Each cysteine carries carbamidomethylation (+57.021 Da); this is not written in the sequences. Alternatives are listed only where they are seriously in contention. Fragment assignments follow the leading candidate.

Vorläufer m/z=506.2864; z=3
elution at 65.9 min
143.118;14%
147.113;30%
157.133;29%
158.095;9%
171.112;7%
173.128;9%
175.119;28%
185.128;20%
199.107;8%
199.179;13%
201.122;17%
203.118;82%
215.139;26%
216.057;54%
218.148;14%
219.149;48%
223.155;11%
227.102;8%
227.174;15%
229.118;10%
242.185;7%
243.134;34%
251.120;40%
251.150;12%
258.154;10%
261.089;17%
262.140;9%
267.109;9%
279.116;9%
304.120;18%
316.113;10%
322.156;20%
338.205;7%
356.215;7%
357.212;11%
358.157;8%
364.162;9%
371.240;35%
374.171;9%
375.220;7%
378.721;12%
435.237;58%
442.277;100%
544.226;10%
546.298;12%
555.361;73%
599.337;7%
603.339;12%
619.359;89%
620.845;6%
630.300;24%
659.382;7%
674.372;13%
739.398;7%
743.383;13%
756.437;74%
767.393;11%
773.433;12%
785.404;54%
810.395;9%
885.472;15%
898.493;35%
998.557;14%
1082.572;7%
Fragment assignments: y1 = 175.119, y2 = 322.156, y3 = 435.237, y5 = 619.359, b2 = 242.185, b3 = 357.212, b5 = 599.337, b7 = 785.404, b8 = 898.493, y1-NH3 = 158.095, y2-CH4SO = 258.154, y3-CH4SO = 371.240, y4-CH4SO = 442.277, y5-CH4SO = 555.361, b7-H2O = 767.393, internal-EEG = 316.113
Putative peptide: LKDLEEGILALM[+15.9949]R (confidence 0.99)
Calculated monoisotopic mass: 1515.8331 Da; Matched intensity: 39%; Observed mass: 1515.837 Da

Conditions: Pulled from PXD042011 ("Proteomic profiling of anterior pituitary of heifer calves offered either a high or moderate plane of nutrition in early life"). The biological source of the sample is Bos taurus. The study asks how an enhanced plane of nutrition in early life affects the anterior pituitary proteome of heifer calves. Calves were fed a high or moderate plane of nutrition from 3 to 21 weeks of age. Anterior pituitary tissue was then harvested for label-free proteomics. Sample details: material: anterior pituitary; time: 21 weeks of age. The protease used was trypsin. Instrument and fragmentation method: Q Exactive HF, HCD.